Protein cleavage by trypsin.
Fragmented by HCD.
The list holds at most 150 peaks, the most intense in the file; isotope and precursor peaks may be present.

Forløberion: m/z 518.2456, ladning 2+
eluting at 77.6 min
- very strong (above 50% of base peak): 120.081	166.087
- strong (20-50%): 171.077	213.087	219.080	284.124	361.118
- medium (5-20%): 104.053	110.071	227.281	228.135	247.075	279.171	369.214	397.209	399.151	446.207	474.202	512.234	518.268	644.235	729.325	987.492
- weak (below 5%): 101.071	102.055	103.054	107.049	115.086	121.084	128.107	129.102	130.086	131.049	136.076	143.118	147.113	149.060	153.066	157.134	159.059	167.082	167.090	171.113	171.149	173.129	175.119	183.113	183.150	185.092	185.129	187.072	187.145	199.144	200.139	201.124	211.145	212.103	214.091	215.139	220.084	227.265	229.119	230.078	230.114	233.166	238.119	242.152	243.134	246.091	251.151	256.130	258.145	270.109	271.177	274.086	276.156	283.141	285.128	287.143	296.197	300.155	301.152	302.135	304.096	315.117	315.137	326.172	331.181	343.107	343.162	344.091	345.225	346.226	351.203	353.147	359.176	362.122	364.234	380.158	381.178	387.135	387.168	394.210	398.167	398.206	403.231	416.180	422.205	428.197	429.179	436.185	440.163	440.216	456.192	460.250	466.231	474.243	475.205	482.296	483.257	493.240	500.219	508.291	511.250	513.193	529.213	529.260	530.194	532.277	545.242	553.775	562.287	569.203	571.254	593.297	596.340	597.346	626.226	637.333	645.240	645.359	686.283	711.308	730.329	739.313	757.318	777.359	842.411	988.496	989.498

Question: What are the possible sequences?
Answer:
#1 DMGGLPDALF, confident, 99%

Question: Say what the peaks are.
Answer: imm. M (104.053) | imm. F (120.081) | imm. F 13C (121.084) | int GL-CO (143.118) | int AL-CO (157.134) | y_1 (166.087) | y_1 13C (167.090) | int GL (171.113) | int LP-CO (183.150) | int PD-CO (185.092) | int AL (185.129) | int DA (187.072) | int LP (211.145) | int PD (213.087) | int PD 13C (214.091) | a_2 (219.080) | a_2 13C (220.084) | int GGL (228.135) | int MGG (246.091) | b_2 (247.075) | y_2 (279.171) | int PDA (284.124) | int PDA 13C (285.128) | int DAL (300.155) | b_3 (304.096) | int LPD (326.172) | b_4-H2O (343.107) | int MGGL (359.176) | b_4 (361.118) | b_4 13C (362.122) | int LPDA (397.209) | a_5 (446.207) | b_5-H2O (456.192) | b_5 (474.202) | b_5 13C (475.205) | y_5 (562.287) | b_6 (571.254) | b_7 (686.283) | a_8 (729.325) | a_8 13C (730.329) | b_8-H2O (739.313) | b_8 (757.318)

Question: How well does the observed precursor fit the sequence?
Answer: Compared with the calculated m/z (518.2444), the error amounts to +2.3 ppm.